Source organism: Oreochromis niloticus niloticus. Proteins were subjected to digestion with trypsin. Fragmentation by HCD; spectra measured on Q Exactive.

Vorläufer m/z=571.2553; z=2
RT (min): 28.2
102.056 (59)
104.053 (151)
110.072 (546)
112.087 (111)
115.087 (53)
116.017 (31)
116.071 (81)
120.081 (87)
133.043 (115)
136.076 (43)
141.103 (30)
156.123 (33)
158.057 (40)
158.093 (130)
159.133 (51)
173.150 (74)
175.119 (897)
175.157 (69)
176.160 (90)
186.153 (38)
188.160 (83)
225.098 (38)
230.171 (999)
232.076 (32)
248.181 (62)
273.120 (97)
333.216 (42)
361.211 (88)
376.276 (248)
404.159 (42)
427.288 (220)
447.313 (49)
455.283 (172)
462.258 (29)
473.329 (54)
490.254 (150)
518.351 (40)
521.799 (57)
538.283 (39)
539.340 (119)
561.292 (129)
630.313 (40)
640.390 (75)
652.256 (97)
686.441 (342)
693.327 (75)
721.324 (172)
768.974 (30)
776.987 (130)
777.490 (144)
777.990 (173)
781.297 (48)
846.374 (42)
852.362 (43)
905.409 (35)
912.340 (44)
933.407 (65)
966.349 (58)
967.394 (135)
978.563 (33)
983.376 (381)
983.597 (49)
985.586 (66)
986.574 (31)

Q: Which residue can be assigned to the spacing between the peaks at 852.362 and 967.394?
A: The residue matching the gap of 115.032 is aspartate (D), residue mass 115.027.

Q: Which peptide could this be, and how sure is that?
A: (tmt)-MEAC(cam)MDR (near certain)

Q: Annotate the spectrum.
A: 102.056 immonium E, 104.053 immonium M, 112.087 immonium R-NH3, 133.043 immonium C(cam), 158.093 y1-NH3, 175.119 y1, 230.171 intact tag, 273.120 y2-NH3, 333.216 a1, 361.211 b1, 404.159 y3-NH3, 462.258 a2, 490.254 b2, 561.292 b3, 652.256 y5, 693.327 a4, 721.324 b4, 781.297 y6, 852.362 b5, 967.394 b6

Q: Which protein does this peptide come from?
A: Guanine nucleotide-binding protein subunit gamma (GNG4, I3J022), residues 25 to 31.